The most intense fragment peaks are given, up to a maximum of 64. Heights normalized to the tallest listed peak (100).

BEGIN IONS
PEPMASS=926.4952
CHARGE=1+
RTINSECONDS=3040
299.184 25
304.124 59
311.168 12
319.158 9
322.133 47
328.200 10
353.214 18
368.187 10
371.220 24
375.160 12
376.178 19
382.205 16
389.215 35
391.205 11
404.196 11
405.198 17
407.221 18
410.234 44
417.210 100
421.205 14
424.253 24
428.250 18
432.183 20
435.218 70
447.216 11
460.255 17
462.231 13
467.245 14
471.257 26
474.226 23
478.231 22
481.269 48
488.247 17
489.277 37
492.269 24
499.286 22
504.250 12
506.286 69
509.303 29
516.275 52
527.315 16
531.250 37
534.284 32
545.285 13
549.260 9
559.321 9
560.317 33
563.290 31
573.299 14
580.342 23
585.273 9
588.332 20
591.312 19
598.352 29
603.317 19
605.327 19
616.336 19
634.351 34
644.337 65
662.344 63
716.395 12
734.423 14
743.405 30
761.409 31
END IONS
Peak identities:
| m/z | ion |
|---|---|
| 492.27 | y5 |
| 322.13 | b3 |
| 435.22 | b4 |
| 534.28 | b5 |
| 605.33 | b6 |
| 662.34 | b7 |
| 761.41 | b8 |
| 417.21 | b4-H2O |
| 516.28 | b5-H2O |
| 644.34 | b7-H2O |
| 743.41 | b8-H2O |
| 407.22 | a4 |
| 506.29 | a5 |
| 634.35 | a7 |
| 371.22 | internal SIVA |
Proposed peptide: AYSIVAGVF (confidence 99%)
Chemical formula: C45H67N9O12
Theoretical neutral mass: 925.4909 Da
Matched intensity: 40%
Bond coverage: 6 of 8
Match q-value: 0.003
Organism: Homo sapiens
Precursor neutral mass: 925.488 Da
Order taken from the database: A1-S3

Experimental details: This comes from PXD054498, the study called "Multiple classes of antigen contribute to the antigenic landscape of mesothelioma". Sample species: Homo sapiens. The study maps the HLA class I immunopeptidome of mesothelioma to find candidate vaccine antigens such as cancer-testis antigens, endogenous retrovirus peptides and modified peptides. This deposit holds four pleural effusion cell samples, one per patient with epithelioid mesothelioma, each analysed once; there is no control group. Experimental condition: material: pleural effusion cells; clinical group: epithelioid malignant pleural mesothelioma; extract: HLA class I peptides (W6/32 immunoprecipitation). No protease was added before measurement. The mass spectrometer used for acquisition was Bruker Daltonics timsTOF series.